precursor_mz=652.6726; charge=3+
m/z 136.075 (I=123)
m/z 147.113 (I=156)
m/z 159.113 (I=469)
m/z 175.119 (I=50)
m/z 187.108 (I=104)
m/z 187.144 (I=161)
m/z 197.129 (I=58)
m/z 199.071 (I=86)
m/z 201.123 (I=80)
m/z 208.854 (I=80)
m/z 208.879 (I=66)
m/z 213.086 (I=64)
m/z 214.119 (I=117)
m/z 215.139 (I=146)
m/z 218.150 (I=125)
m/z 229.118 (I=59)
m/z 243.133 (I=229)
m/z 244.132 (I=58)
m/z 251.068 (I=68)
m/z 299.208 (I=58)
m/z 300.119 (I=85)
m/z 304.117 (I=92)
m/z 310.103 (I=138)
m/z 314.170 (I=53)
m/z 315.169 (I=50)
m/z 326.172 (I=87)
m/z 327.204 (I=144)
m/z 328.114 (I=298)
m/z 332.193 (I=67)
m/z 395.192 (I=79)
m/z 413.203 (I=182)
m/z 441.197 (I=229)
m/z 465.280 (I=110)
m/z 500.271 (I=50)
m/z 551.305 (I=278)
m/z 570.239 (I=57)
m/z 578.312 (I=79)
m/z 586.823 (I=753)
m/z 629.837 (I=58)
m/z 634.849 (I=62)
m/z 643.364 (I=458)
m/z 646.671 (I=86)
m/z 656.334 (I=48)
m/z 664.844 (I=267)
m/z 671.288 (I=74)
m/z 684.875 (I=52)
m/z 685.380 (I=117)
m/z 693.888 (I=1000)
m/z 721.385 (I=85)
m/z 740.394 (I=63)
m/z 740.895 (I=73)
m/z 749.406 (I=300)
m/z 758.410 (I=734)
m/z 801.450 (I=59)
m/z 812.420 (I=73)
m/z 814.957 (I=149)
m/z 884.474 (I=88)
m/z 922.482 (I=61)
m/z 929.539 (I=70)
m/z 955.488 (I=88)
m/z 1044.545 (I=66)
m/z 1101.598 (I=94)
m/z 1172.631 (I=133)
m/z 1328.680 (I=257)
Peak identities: 147.113 [y1 +K]; 218.150 [y2 +A]; 332.193 [y3 +N]; 801.450 [y7]; 465.280 [y8++ +K]; 1101.598 [y10 +GD]; 551.305 [y10++]; 1172.631 [y11 +A]; 586.823 [y11++]; 643.364 [y12++ +I]; 693.888 [y13++ +T]; 758.410 [y14++ +E]; 814.957 [y15++ +L]; 199.071 [b2 +(pyro)-QS]; 328.114 [b3 +E]; 441.197 [b4 +L]; 570.239 [b5 +E]; 671.288 [b6 +T]; 201.123 [y2-NH3]; 315.169 [y3-NH3]; 578.312 [y11-NH3++]; 634.849 [y12-NH3++]; 685.380 [y13-NH3++]; 749.406 [y14-H2O++]; 310.103 [b3-H2O]; 300.119 [a3]; 413.203 [a4]; 646.671 [p-H2O+++]; 187.144 [int. TI-CO]; 197.129 [int. TI-H2O]; 214.119 [int. VN]; 215.139 [int. TI]; 243.133 [int. EL]
Suggested sequence: (pyro)-QSELETIAGDKDRVVNAK
Est. probability: 99%
Other contenders: none
Modifications: cyclisation to pyroglutamate on the N-terminus
Formula: C82H138N24O31
Precursor error: -0.0 ppm
Share of listed intensity explained: 69%
Order taken from the database: Q1-S2, G9-D10, D12-V15

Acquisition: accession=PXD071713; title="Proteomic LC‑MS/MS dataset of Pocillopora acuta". The sample was taken from Pocillopora acuta. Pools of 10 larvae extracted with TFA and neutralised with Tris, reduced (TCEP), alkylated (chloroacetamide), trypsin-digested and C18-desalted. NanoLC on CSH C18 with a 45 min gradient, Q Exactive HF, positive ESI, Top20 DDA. Conditions of this sample: material: whole larvae (pool of 10); time: planula larva. The proteins were cleaved with trypsin. MS2 spectra: HCD, acquired on Q Exactive HF.